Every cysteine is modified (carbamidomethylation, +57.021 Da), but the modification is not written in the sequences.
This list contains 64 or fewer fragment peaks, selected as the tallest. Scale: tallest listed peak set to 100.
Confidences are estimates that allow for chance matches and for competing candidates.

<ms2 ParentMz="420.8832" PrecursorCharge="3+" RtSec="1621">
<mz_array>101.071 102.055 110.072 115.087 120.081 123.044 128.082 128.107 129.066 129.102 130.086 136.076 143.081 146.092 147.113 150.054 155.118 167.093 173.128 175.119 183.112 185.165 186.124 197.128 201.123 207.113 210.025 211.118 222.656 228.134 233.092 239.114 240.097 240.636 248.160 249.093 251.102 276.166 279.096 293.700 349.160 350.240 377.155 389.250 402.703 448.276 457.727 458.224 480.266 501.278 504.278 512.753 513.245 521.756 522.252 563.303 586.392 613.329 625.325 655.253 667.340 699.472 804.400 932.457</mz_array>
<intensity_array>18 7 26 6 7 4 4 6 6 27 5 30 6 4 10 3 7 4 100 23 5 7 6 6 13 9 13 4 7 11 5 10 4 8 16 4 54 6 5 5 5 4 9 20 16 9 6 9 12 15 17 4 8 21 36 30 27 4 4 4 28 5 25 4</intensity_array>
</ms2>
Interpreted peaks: 175.119: y1 +R, 276.166: y2 +T, 389.250: y3 +L, 504.278: y4 +D, 667.340: y5 +Y, 804.400: y6 +H, 402.703: y6(2+), 932.457: y7 +Q, 201.123: b2 +TV, 186.124: y3-H2O(2+), 457.727: y7-H2O(2+), 521.756: y8-H2O(2+), 522.252: y8-NH3(2+), 183.112: b2-H2O, 173.128: a2, 228.134: VQ internal, 251.102: YD-CO internal, 279.096: YD internal, 101.071: imm Q, 110.072: imm H, 136.076: imm Y
Sequence: TVQQHYDLTR
Chance of being right: 0.99
Lower-ranked matches: none close
Molecular formula: C54H85N17O18 | Theoretical neutral mass: 1259.6258 Da | Measured neutral mass: 1259.628 Da

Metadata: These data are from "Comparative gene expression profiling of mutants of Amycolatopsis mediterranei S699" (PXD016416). The sample was taken from Amycolatopsis mediterranei S699. Experimental condition: material: cells. Proteolysis: trypsin. MS instrument: Q Exactive.